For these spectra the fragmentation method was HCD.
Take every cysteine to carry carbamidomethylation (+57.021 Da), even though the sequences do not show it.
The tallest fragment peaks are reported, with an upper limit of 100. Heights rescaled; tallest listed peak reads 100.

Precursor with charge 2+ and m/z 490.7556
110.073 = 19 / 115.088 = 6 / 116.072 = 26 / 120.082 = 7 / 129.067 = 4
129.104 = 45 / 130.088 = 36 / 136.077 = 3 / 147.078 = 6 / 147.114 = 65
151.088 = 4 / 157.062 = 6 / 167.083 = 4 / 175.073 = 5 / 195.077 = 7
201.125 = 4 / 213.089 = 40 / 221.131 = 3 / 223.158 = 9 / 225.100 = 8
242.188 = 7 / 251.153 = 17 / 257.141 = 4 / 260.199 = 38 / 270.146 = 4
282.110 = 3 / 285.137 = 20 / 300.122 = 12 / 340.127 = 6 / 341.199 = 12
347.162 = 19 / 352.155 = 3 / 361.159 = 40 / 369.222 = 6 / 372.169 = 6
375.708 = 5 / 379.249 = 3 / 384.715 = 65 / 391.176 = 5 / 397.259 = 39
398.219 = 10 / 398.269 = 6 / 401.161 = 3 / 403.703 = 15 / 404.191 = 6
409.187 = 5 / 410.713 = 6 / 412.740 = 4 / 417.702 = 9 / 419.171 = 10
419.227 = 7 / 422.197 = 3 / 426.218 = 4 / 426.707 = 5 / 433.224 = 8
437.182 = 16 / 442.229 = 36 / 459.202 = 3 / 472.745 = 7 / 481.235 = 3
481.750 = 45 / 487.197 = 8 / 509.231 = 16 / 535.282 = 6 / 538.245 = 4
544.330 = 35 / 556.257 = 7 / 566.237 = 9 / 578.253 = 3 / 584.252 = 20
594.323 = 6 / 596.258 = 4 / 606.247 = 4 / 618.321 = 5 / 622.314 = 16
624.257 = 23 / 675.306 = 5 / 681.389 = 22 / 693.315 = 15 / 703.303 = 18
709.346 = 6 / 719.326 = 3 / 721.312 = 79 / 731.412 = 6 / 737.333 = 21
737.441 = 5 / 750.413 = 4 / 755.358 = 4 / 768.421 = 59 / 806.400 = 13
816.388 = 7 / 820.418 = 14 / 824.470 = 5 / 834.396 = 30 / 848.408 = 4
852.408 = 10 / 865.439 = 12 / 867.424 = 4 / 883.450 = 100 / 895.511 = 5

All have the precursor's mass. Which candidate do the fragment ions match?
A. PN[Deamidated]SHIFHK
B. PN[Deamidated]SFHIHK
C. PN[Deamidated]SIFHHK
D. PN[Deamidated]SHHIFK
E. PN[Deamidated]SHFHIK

The answer is E.

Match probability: 0.99
Labelled peaks: H immonium (110.073), F immonium (120.082), y1-H2O (129.104), y1-NH3 (130.088), y1 (147.114), b2-H2O (195.077), b2 (213.089), int HI-CO (223.158), int SH (225.100), y2-H2O (242.188), int HI (251.153), int HF-CO (257.141), y2 (260.199), b3-H2O (282.110), int HF (285.137), b3 (300.122), int N[Deamidated]SH (340.127), y5++ (341.199), b6-H2O++ (352.155), b6++ (361.159), int SHF (372.169), y6-H2O++ (375.708), y3-H2O (379.249), y6++ (384.715), y3 (397.259), int FHI (398.219), b7-NH3++ (409.187), b7++ (417.702), b4-H2O (419.171), int HFH (422.197), y7-H2O++ (433.224), b4 (437.182), y7++ (442.229), prec-H2O++ (481.750), int N[Deamidated]SHF (487.197), int SHFH (509.231), int HFHI (535.282), y4 (544.330), a5 (556.257), b5-H2O (566.237), b5 (584.252), y5 (681.389), a6 (693.315), b6-H2O (703.303), b6 (721.312), y6-H2O (750.413), y6 (768.421), a7 (806.400), b7-H2O (816.388), b7 (834.396), y7-H2O (865.439), y7 (883.450)